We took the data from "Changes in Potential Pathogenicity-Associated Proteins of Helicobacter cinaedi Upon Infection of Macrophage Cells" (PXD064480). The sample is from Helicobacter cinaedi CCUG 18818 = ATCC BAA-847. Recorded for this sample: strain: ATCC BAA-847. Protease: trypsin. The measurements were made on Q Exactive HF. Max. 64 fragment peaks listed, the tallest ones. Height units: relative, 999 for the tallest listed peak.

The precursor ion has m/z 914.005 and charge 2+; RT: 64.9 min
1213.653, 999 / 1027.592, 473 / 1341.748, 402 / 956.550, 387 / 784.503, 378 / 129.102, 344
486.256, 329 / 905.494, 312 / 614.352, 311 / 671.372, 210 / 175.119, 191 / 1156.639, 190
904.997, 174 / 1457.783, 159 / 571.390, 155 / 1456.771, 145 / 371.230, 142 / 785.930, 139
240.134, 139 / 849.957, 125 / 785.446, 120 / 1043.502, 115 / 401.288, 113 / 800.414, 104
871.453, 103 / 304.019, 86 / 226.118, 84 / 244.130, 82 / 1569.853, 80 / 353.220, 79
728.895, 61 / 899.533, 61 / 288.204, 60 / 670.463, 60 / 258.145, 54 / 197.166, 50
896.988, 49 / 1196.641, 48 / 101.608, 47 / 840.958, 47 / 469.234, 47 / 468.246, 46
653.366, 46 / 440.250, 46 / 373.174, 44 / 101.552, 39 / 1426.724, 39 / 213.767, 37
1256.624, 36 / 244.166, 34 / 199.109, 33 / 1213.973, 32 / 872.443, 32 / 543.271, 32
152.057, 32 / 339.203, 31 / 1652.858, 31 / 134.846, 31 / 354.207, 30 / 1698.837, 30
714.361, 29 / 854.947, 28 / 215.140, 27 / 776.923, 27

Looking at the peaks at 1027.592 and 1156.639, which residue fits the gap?
The gap amounts to 129.047; the matching residue is glutamate (E) at residue mass 129.043.

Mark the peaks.
175.119 = y1; 288.204 = y2; 401.288 = y3; 571.390 = y5; 670.463 = y6; 784.503 = y7; 899.533 = y8; 956.550 = y9; 1027.592 = y10; 1156.639 = y11; 1213.653 = y12; 1341.748 = y13; 1456.771 = y14; 728.895 = y14++; 1569.853 = y15; 785.446 = y15++; 849.957 = y16++; 258.145 = b2; 371.230 = b3; 486.256 = b4; 614.352 = b5; 671.372 = b6; 800.414 = b7; 871.453 = b8; 1043.502 = b10; 1256.624 = b12; 1426.724 = b14; 1196.641 = y12-NH3; 776.923 = y15-NH3++; 840.958 = y16-H2O++; 240.134 = b2-H2O; 353.220 = b3-H2O; 354.207 = b3-NH3; 468.246 = b4-H2O; 469.234 = b4-NH3; 653.366 = b6-H2O; 904.997 = precursor-H2O++; 905.494 = precursor-NH3++; 244.130 = int(DK); 1457.783 = y14 isotope

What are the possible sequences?
KELDKGEAGDNVGILLR (prob. 99%)

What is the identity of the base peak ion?
m/z 1213.653 is y12: the last 12 residues (GEAGDNVGILLR), charge 1+.

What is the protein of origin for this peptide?
Elongation factor Tu (tuf, A0AAI8QHM7), residues 269 to 285.

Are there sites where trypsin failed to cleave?
The chain stayed uncut after K1 and K5, which makes 2.